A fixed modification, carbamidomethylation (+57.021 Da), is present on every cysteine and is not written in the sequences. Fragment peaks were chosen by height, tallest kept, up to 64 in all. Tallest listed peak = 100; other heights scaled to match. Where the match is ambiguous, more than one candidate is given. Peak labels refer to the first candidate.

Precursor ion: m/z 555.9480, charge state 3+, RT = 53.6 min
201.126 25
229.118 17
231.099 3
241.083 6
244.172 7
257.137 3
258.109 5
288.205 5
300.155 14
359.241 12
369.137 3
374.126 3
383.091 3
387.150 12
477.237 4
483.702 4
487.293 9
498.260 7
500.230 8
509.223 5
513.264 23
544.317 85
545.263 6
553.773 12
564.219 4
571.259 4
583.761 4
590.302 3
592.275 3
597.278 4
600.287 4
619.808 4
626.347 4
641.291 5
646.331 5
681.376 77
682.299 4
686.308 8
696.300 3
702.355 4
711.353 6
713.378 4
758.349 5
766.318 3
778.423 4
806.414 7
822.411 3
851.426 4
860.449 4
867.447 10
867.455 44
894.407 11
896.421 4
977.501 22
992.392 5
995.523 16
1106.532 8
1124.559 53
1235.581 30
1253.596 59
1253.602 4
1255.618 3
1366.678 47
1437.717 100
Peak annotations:
- a2, 201.126
- b2, 229.118
- int(EQ), 258.109
- y2, 288.205
- b3, 300.155
- y3, 359.241
- int(EEQ-H2O), 369.137
- int(EEQ), 387.150
- y4, 487.293
- y8++, 498.260
- int(QWHG), 509.223
- y5, 544.317
- y9-H2O++, 553.773
- y6, 681.376
- y7, 867.455
- y8, 995.523
- y9-H2O, 1106.532
- y9, 1124.559
- y10-H2O, 1235.581
- y10, 1253.602
- y11, 1366.678
- y12, 1437.717
Sequence: DLALEEQWHGQAIR
Confidence: 0.99
Close rivals: none
Mods: none; Precursor error: -2.9 ppm; Intensity explained: 67%; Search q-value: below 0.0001; Source protein: 1-aminocyclopropane-1-carboxylate synthase homolog (inactive) like (ACCSL, A0AAA9T1J8); Order taken from the database: D1-L2, I13-R14
Apparently also in the isolation window: VTGHNSPLFSLPGDPK (3+), giving y5 513.264, y6 626.347, y7 713.378, b8 806.414, y8 860.449

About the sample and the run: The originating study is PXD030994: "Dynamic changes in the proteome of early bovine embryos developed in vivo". Organism of origin: Bos taurus. Sample conditions: strain: Holstein (donor dams); material: pooled embryos; setting: developed in vivo; time: 8-12 cell stage. Proteins were subjected to digestion with trypsin. Which instrument? timsTOF Pro.